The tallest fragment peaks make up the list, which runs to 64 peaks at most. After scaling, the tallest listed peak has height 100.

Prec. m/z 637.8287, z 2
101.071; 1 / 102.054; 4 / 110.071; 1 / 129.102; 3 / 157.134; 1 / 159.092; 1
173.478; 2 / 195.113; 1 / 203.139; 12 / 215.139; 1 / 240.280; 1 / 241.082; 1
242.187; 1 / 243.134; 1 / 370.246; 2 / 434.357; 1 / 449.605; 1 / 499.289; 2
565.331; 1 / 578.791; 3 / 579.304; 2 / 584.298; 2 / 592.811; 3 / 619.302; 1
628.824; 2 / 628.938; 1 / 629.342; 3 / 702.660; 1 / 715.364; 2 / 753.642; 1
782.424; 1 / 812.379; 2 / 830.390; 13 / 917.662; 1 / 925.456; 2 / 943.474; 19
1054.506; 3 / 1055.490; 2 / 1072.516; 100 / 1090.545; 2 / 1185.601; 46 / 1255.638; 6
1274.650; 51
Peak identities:
ion	m/z
b9	1072.516
precursor	1274.650
b10	1185.601
b8	943.474
b7	830.390
y2	203.139
immonium E	102.054
b9-18	1054.506
b4	499.289
precursor-18^2	628.824
b9-17	1055.490
b6	715.364
b7-18	812.379
b8-18	925.456
b10-18^2	584.298
b3	370.246
int. LE-28	215.139
immonium Q	101.071
int. LE	243.134
b2	242.187
Candidate sequences:
1. KLQEESDLELA - near certain, 99%
Theoretical neutral mass: 1273.6402 Da
Mass error: +2.1 ppm
Share of listed intensity explained: 87%
Bonds covered: 8 of 10
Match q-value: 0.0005
From protein: Eukaryotic translation initiation factor 3 subunit J (EIF3J, O75822)
Species: Homo sapiens
Stretches of unproven order: K1-L2, E5-S6

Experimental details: The sample originates from Homo sapiens. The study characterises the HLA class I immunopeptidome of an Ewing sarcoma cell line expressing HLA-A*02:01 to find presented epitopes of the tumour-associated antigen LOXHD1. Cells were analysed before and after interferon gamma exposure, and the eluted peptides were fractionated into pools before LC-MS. Sample conditions: run type: fraction series; strain: SK-N-MC expressing HLA-A*02:01; material: cells; health: Ewing sarcoma; treatment: untreated; extract: HLA class I peptides (bb7.2 immunoprecipitation); fraction: 8. Protease digestion: not performed. Recorded on Orbitrap Fusion.